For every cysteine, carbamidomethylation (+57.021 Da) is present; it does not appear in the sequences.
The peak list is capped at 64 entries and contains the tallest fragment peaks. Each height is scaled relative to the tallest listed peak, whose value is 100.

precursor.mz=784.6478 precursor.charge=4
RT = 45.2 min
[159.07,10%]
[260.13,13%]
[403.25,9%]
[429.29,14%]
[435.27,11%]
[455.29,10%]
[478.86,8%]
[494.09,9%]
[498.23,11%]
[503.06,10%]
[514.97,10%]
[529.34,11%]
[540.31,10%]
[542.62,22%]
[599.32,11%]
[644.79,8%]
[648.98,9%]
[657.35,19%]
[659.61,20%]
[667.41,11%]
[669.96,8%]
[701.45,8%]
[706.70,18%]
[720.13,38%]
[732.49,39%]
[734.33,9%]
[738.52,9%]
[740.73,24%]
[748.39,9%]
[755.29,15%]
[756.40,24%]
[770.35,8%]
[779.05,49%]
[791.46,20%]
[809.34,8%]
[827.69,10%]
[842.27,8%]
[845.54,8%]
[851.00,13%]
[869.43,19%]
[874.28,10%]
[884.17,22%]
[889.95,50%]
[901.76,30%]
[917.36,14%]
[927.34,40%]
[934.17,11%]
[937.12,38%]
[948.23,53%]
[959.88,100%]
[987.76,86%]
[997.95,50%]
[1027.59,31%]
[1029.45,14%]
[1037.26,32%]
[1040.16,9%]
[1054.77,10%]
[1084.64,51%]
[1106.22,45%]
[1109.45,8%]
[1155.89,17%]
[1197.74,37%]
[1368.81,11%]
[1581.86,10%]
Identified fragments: 732.49 -> y7, 869.43 -> y8, 435.27 -> y8²⁺, 478.86 -> y9²⁺, 1027.59 -> y10, 1084.64 -> y11, 1197.74 -> y12, 599.32 -> y12²⁺, 648.98 -> y13²⁺, 706.70 -> y14²⁺, 901.76 -> y17²⁺, 937.12 -> y18²⁺, 987.76 -> y19²⁺, 1037.26 -> y20²⁺, 927.34 -> y26³⁺, 959.88 -> y27³⁺, 260.13 -> b3, 809.34 -> b8-H2O
Peptide matches:
1. TGTPIDEIVHVTAGWFDVLGASHAGMQAVR: 99%
Elemental formula: C139H215N39O42S
Error: +0.4 ppm
Intensity explained: 43%
Bonds covered: 14 of 29
Precursor neutral mass: 3134.562 Da
Stretches of unproven order: T1-T3, I5-H10, G14-F16, A24-R30

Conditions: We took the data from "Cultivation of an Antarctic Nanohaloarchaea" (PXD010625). The sample: run type: fraction series; organism: Candidatus Nanohaloarchaeum antarcticus with Halorubrum lacusprofundi (enrichment co-culture); material: cells (whole cell protein extract); extract: SDS-PAGE gel slice, in-gel trypsin digest; fraction: gel slice below 52 kDa. Proteolysis was carried out with trypsin. The mass spectrometer used for acquisition was Orbitrap Fusion Lumos. The fragment scans are low resolution (about ±0.5 m/z).